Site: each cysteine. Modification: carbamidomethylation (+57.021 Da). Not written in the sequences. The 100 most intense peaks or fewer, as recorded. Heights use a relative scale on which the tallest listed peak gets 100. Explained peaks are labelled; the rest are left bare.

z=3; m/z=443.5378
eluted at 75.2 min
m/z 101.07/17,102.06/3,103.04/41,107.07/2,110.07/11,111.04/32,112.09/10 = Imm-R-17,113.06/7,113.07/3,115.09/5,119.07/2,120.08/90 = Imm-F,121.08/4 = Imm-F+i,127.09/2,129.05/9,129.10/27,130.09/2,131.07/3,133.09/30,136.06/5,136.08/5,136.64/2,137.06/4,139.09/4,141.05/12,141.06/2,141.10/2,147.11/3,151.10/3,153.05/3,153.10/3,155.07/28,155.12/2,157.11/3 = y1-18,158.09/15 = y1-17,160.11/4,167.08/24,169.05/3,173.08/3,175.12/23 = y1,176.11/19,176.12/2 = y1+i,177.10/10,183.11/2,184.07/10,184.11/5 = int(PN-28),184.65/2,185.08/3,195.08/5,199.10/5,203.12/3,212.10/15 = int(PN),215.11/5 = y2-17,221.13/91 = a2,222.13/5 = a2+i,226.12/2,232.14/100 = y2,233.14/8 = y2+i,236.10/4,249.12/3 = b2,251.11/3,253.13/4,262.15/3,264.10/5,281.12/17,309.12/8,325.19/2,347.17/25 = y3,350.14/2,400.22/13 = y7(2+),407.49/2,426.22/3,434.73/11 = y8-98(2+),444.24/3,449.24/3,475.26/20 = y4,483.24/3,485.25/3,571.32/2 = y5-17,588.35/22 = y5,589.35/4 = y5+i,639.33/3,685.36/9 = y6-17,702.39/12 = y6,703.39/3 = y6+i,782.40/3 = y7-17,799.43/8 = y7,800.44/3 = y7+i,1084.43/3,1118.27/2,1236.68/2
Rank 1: TFNS(ph)PNLKDGR
Assignment confidence: secure
Formula: C53H86N17O21P
Calculated monoisotopic mass: 1327.5922 Da
Bonds covered: 8 of 10
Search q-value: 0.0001
Protein: Roundabout homolog 1 (ROBO1, Q9Y6N7)
Protein positions: 1052-1062
Species: Homo sapiens
Residues whose order the peaks leave open: T1-F2, N3-S4

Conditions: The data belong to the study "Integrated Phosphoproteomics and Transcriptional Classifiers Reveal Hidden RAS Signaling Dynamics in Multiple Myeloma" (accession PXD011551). Derived from Homo sapiens. The proteins were cleaved with trypsin. Fragment spectra were generated by HCD and measured on Q Exactive Plus.